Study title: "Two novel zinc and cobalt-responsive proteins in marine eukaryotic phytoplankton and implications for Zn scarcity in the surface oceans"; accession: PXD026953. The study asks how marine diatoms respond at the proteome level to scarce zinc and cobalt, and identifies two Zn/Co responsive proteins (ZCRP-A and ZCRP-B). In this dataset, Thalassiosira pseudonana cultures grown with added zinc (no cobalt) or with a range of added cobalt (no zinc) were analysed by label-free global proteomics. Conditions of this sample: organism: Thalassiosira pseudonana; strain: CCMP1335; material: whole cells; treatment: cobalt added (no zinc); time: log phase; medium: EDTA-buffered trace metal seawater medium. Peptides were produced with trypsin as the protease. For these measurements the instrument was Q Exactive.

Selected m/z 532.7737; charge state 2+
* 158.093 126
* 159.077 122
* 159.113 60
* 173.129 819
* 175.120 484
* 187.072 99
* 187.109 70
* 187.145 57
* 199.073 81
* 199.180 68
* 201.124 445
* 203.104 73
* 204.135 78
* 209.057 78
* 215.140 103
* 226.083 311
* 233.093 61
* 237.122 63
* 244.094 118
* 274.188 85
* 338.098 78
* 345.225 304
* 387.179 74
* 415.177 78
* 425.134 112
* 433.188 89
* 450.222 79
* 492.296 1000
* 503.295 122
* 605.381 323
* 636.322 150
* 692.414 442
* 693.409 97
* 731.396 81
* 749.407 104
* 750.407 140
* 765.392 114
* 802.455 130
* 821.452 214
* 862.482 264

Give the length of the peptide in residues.
It has 9 residues.

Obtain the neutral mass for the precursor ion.
Multiplying (m/z − 1.00728) by 2 gives a neutral mass of 1063.533 Da.

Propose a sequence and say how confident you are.
ENESIFAVR
ID confidence: high, 99%

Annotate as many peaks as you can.
492.296 is y4, 173.129 is int(SI-CO), 175.120 is y1, 201.124 is int(SI), 692.414 is y6, 605.381 is y5, 226.083 is b2-H2O, 345.225 is y3, 821.452 is y7, 158.093 is y1-NH3, 244.094 is b2, 274.188 is y2

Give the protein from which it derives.
VPS9 domain-containing protein (THAPSDRAFT_22869, B8C3M4, Thalassiosira pseudonana), residues 1192 to 1200.

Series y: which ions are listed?
y1, y2, y3, y4, y5, y6 and y7.